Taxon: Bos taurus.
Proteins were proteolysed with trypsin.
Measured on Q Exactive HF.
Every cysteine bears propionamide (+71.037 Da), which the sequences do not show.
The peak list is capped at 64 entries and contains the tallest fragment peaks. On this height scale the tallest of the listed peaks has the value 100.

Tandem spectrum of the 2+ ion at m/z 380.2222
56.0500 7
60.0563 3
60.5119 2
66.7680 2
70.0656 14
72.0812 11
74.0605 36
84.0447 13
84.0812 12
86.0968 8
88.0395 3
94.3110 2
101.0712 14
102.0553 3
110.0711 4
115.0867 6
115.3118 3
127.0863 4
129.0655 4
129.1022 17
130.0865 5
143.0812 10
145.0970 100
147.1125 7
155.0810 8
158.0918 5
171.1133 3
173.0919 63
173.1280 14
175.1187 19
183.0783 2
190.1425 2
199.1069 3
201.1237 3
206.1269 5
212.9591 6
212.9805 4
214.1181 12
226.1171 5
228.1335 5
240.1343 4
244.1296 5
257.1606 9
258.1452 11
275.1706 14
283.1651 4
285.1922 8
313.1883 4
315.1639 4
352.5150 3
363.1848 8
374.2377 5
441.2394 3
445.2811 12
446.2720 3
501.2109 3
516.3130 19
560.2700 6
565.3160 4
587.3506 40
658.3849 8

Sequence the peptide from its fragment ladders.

Neutral precursor mass: 758.430 Da, from m/z 380.2222 at charge 2+.

The y ladder begins at 19.018 (water plus a proton) and is read from the C-terminus:
y1 147.1125: +128.0947 = K
y2 275.1706: +128.0581 = Q
y3 374.2377: +99.0671 = V
y4 445.2811: +71.0434 = A
y5 516.3130: +71.0319 = A
y6 587.3506: +71.0376 = A
y7 658.3849: +71.0343 = A
Remainder from the last y ion to MH+: 101.05 = T

b ions read from the N-terminal end; the starting point is a proton (1.007):
b2 173.0919: +172.0846 = maybe A + T; order not shown
b3 244.1296: +71.0377 = A
b4 315.1639: +71.0343 = A

The peptide TAAAAVQK is the match, with a theoretical mass of 758.429 Da.

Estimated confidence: almost certain
What each peak is:
- imm(V), 72.0812
- a1, 74.0605
- imm(Q-NH3), 84.0447
- imm(K-NH3), 84.0812
- imm(Q), 101.0712
- int AA-CO, 115.0867
- y1-H2O, 129.1022
- y1-NH3, 130.0865
- int AA, 143.0812
- a2, 145.0970
- y1, 147.1125
- b2-H2O, 155.0810
- int AV, 171.1133
- b2, 173.0919
- int AAA, 214.1181
- b3-H2O, 226.1171
- int VQ, 228.1335
- b3, 244.1296
- y2-H2O, 257.1606
- y2-NH3, 258.1452
- y2, 275.1706
- int AAAV, 313.1883
- b4, 315.1639
- y3, 374.2377
- y4, 445.2811
- y5, 516.3130
- y6, 587.3506
- y7, 658.3849